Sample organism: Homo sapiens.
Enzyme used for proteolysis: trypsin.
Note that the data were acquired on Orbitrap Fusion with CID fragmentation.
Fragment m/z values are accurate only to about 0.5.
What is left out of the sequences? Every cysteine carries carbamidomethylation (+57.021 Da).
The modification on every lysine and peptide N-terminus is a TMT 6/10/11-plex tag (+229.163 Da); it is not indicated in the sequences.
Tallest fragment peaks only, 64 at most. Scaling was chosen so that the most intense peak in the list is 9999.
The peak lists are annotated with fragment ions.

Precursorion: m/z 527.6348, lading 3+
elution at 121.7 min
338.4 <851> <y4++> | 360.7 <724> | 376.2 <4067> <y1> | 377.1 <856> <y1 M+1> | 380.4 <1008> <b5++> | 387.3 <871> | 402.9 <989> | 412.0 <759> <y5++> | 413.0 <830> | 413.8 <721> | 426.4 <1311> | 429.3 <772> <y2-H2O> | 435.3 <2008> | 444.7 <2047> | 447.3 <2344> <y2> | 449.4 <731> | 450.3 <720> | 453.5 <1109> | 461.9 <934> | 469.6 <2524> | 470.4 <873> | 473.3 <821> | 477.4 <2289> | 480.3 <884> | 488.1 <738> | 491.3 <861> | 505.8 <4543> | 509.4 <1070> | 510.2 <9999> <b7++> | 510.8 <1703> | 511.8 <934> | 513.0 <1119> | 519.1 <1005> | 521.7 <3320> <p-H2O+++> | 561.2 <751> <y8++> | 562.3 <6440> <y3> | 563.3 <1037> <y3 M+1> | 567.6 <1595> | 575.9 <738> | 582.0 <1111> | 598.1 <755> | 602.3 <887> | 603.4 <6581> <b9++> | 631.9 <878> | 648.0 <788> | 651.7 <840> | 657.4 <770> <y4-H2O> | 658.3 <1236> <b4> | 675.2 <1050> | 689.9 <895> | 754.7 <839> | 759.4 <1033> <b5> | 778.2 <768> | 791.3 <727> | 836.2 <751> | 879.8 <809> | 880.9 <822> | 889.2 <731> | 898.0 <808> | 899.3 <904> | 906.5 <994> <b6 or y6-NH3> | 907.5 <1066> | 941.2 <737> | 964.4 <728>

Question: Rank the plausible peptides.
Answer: DDVVTFIDAK
Confidence: 0.99

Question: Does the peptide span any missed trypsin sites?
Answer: None were missed.

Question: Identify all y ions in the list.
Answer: y1, y2, y3, y4, y5 and y8.

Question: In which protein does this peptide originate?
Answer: THO complex subunit 3 (THOC3, Q96J01), residues 162 to 171.

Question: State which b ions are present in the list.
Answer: b4, b5, b7 and b9.